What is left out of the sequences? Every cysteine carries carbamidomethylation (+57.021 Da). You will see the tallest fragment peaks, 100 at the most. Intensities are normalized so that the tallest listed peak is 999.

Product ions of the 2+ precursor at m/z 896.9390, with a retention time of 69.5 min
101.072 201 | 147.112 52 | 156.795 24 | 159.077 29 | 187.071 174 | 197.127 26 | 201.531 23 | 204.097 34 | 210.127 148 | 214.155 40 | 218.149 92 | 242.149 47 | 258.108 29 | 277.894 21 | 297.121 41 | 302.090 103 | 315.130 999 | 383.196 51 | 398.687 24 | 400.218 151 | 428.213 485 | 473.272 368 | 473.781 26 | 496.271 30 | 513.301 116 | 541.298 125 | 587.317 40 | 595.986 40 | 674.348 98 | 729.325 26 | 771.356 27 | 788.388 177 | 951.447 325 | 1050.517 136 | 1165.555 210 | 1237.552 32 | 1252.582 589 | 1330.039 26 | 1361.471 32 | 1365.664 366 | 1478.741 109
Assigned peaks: 147.112 (y1 +K), 218.149 (y2 +A), 473.272 (y5 +PSA), 587.317 (y6 +N), 674.348 (y7 +S), 788.388 (y8 +N), 951.447 (y9 +Y), 1050.517 (y10 +V), 1165.555 (y11 +D), 1252.582 (y12 +S), 1365.664 (y13 +L), 1478.741 (y14 +I), 187.071 (b2 +GE), 315.130 (b3 +Q), 428.213 (b4 +I), 541.298 (b5 +L), 771.356 (y8-NH3), 297.121 (b3-H2O), 159.077 (a2), 400.218 (a4), 513.301 (a5), 214.155 (QI-CO internal), 242.149 (QI internal), 258.108 (EQ internal), 101.072 (immonium Q)
Sequence: GEQILSDVYNSNPSAAK (confident, 99%)
PTMs: none; Cleavages seen: 13 of 16; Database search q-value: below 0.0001; From protein: UDP-N-acetylmuramoyl-tripeptide--D-alanyl-D-alanine ligase (murF, A0A3S6QSD3); Protein's organism: Liquorilactobacillus hordei; Order taken from the database: G1-E2, P13-A15

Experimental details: Experimental condition: organism: Liquorilactobacillus hordei; strain: TMW 1.1822; material: whole culture cells; treatment: none (single culture); time: 10 hour; medium: water kefir medium. Proteins were proteolysed with trypsin. Tandem mass spectra were obtained on Q Exactive HF by means of HCD fragmentation.